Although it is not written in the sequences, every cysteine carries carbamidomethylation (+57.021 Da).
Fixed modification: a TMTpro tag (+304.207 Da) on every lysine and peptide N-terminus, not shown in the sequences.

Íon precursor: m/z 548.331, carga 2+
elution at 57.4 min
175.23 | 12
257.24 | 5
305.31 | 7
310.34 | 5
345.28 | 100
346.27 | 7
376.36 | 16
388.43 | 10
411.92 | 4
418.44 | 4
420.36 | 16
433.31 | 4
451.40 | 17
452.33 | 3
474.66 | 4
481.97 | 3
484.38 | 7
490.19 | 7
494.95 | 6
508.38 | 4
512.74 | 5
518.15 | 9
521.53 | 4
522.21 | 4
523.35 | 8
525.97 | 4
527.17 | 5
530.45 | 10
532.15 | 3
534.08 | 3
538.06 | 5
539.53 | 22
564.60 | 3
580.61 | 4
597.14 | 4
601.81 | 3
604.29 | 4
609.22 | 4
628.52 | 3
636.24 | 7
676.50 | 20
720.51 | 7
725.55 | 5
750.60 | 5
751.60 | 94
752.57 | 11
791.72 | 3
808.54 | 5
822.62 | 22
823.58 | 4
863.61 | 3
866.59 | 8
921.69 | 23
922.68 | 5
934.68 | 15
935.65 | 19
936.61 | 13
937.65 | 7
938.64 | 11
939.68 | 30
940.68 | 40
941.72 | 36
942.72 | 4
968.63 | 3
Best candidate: AFLDAVR
How sure: 95%
Modified residues: only the fixed ones | Intensity explained: 44% | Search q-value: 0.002 | Precursor neutral mass: 1094.647 Da | Order taken from the database: L3-D4
Marked peaks:
175.23 | 12 y(1)
257.24 | 5 y(2)-17
305.31 | 7 n/a
310.34 | 5 n/a
345.28 | 100 y(3)
346.27 | 7 n/a
376.36 | 16 b(1)
388.43 | 10 n/a
411.92 | 4 n/a
418.44 | 4 n/a
420.36 | 16 n/a
433.31 | 4 n/a
451.40 | 17 n/a
452.33 | 3 n/a
474.66 | 4 n/a
481.97 | 3 n/a
484.38 | 7 n/a
490.19 | 7 n/a
494.95 | 6 n/a
508.38 | 4 n/a
512.74 | 5 n/a
518.15 | 9 n/a
521.53 | 4 n/a
522.21 | 4 n/a
523.35 | 8 b(2)
525.97 | 4 n/a
527.17 | 5 n/a
530.45 | 10 n/a
532.15 | 3 n/a
534.08 | 3 n/a
538.06 | 5 n/a
539.53 | 22 p-18^2
564.60 | 3 n/a
580.61 | 4 n/a
597.14 | 4 n/a
601.81 | 3 n/a
604.29 | 4 n/a
609.22 | 4 n/a
628.52 | 3 n/a
636.24 | 7 n/a
676.50 | 20 n/a
720.51 | 7 y(6)
725.55 | 5 n/a
750.60 | 5 n/a
751.60 | 94 b(4)
752.57 | 11 b(4) M+1
791.72 | 3 n/a
808.54 | 5 n/a
822.62 | 22 b(5)
823.58 | 4 b(5) M+1
863.61 | 3 n/a
866.59 | 8 n/a
921.69 | 23 b(6)
922.68 | 5 b(6) M+1
934.68 | 15 n/a
935.65 | 19 n/a
936.61 | 13 n/a
937.65 | 7 n/a
938.64 | 11 n/a
939.68 | 30 n/a
940.68 | 40 n/a
941.72 | 36 n/a
942.72 | 4 n/a
968.63 | 3 n/a

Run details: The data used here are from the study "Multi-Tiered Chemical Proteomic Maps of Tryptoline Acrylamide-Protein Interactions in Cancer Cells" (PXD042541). The sample comes from Homo sapiens. Recorded for this sample: strain: Ramos; material: cells. The digest was prepared with trypsin. Ions fragmented via CID. MS2 resolution: low (0.5 m/z tolerance).